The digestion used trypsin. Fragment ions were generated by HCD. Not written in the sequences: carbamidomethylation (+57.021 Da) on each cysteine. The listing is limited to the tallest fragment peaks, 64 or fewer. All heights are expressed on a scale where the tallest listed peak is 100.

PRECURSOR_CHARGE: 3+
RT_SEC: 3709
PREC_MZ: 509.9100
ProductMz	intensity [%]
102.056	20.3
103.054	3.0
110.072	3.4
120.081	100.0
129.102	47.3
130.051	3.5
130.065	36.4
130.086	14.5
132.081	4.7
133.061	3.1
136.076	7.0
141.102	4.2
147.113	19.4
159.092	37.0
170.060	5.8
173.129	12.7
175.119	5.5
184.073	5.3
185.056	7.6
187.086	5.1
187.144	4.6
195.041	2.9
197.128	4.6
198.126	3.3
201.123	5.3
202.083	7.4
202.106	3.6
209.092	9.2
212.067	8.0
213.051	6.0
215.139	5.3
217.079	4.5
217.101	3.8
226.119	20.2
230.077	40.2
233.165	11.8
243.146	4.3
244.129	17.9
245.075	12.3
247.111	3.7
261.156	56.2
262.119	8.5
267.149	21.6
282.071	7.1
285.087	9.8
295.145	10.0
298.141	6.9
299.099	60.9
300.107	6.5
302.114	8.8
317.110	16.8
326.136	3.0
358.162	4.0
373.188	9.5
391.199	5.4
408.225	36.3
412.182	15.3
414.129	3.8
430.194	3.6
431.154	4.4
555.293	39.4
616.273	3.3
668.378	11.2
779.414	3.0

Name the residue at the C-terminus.
That is lysine (K).

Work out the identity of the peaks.
147.113 y1, 261.156 y2, 408.225 y3, 555.293 y4, 668.378 y5, 230.077 b2, 317.110 b3, 430.194 b4, 616.273 b5, 129.102 y1-H2O, 130.086 y1-NH3, 243.146 y2-H2O, 244.129 y2-NH3, 391.199 y3-NH3, 779.414 y6-H2O, 212.067 b2-H2O, 213.051 b2-NH3, 299.099 b3-H2O, 412.182 b4-H2O, 202.083 a2, 173.129 int. SI-CO, 201.123 int. SI, 245.075 int. DE, 262.119 int. FN, 267.149 int. FF-CO, 295.145 int. FF, 302.114 int. WD, 358.162 int. DEL, 431.154 int. WDE, 102.056 imm(E), 120.081 imm(F), 159.092 imm(W)

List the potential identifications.
NDSIWDELFFNK (prob. 0.99)